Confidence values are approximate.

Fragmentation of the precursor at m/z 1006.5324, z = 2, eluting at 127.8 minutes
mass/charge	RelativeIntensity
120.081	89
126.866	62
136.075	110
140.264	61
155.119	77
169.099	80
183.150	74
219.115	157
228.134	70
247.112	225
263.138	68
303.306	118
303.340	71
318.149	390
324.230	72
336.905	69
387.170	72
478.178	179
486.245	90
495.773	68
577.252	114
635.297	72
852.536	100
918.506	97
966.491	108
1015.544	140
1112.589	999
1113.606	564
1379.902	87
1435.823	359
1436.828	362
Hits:
1. M(ox)VAC(cam)VPLLPPPEDVAFLK (90%)
Modified residues: oxidation on M1 and carbamidomethylation on C4; Backbone bonds with an ion: 7 of 17; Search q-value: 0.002; Measured neutral mass: 2011.050 Da
Fragment ions: 120.081 = F immonium, 219.115 = a2+, 247.112 = b2+, 318.149 = b3+, 324.230 = int. PLL, 478.178 = b4+, 577.252 = b5+, 918.506 = y8+, 1015.544 = y9+, 1112.589 = y10+, 1435.823 = y13+, 1436.828 = y13+ isotope

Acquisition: Cleaved with trypsin. The method of fragmentation was HCD.